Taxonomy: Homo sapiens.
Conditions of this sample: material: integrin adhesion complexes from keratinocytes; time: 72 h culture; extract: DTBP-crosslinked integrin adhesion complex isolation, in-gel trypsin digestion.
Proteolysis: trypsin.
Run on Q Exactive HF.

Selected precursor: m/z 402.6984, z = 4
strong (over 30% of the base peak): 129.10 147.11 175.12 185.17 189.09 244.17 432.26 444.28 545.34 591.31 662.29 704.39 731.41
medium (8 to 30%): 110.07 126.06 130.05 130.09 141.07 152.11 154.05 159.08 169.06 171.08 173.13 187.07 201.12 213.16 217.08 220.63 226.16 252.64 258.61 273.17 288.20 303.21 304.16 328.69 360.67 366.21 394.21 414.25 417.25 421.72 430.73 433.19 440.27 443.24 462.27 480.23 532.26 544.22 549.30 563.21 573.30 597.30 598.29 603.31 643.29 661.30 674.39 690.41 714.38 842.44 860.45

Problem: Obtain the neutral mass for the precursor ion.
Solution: (m/z − 1.00728) × 4 = 1606.764 Da.

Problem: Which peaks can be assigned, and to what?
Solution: 147.11 y1 +K, 303.21 y2 +R, 152.11 y2 2+, 432.26 y3 +E, 545.34 y4 +L, 273.17 y4 2+, 674.39 y5 +E, 731.41 y6 +G, 366.21 y6 2+, 860.45 y7 +E, 430.73 y7 2+, 217.08 b2 +SE, 129.10 y1-H2O, 130.09 y1-NH3, 414.25 y3-H2O, 328.69 y5-H2O 2+, 714.38 y6-NH3, 842.44 y7-H2O, 421.72 y7-H2O 2+, 189.09 a2, 433.19 int. EM(+15.99)R, 532.26 int. M(+15.99)REV

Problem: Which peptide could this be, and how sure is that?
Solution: SEM(+15.99)REVEGELERK
Assignment confidence: 99%

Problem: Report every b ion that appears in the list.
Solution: b2.